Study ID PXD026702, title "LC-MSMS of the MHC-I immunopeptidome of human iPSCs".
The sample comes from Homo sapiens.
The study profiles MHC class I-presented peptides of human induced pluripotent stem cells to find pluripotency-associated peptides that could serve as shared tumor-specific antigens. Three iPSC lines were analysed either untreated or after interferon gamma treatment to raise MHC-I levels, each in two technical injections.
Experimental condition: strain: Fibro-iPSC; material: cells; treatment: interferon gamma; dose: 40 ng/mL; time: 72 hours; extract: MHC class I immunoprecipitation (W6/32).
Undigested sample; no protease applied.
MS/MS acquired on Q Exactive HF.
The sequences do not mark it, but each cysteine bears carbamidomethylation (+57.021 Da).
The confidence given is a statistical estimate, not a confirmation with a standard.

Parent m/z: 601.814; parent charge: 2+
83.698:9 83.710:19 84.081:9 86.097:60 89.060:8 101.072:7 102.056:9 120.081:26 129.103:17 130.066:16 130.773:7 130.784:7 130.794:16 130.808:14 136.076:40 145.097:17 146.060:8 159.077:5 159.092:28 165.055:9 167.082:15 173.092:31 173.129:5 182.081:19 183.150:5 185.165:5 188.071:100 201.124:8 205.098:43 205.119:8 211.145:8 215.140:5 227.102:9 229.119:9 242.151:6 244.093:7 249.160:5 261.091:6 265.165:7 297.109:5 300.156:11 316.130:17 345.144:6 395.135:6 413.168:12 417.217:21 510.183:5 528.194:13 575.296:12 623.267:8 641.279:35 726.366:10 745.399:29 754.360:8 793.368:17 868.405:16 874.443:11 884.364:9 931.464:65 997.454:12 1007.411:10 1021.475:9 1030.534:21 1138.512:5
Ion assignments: {"86.097": "imm(L/I)", "102.056": "imm(E)", "145.097": "a2", "159.092": "imm(W)", "173.092": "b2", "205.098": "y1", "244.093": "internal GEG", "300.156": "internal EGL", "575.296": "y4", "745.399": "y6", "874.443": "y7", "931.464": "y8", "1030.534": "y9"}
Best hit: TAVGEGLDRVW (confidence 99%)
Molecular formula: C53H83N15O17
Calculated monoisotopic mass: 1201.6091 Da
Explained intensity: 34%
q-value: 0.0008
Taxon: Homo sapiens
Neutral mass: 1201.613 Da
Residues the ladder does not order: T1-A2, G6-L7, D8-V10
Probable second peptide in the scan: LPEGEDLNEW (2+), giving b2 211.145, b6 641.279, b7 754.360, b8 868.405, b9 997.454